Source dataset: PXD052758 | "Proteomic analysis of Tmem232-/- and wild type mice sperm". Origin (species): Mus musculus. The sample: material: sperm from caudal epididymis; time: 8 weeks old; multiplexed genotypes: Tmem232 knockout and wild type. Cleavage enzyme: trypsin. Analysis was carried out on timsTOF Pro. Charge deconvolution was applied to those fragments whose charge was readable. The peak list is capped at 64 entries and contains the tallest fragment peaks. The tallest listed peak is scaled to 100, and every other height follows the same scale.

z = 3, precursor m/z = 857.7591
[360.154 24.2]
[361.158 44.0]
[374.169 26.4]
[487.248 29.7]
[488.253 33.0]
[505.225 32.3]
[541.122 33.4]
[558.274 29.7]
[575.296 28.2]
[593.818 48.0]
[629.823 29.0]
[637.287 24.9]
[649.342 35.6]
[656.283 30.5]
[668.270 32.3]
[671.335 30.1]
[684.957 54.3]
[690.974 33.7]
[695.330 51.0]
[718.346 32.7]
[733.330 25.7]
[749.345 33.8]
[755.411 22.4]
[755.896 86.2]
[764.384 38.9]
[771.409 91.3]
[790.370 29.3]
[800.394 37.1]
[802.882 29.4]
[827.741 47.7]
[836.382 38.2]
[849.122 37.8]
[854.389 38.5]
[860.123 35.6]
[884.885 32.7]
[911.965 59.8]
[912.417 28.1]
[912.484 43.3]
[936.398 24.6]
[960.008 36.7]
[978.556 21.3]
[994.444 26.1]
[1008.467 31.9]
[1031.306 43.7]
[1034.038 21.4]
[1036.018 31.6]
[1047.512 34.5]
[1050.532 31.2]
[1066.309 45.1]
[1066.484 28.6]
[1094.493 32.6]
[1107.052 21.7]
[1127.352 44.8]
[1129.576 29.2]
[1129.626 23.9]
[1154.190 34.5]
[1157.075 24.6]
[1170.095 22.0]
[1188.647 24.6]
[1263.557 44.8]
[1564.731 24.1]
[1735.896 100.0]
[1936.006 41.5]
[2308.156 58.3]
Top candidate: DFPFELSPEPPEGGPPGPWILHR
Certainty: probable, 90%
Modified residues: none | Chemical formula: C122H171N29O33 | Monoisotopic mass: 2570.2594 Da | Error: -1.5 ppm | Share of listed intensity explained: 20% | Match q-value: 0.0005 | Organism: Mus musculus
Peaks accounted for: 1735.896: y16 | 911.965: y17++ | 593.818: y11++ | 1936.006: y18 | 836.382: b7 | 960.008: y18-NH3++ | 649.342: y12-H2O++ | 749.345: b6 | 360.154: b3 | 1129.626: y10 | 755.411: y14++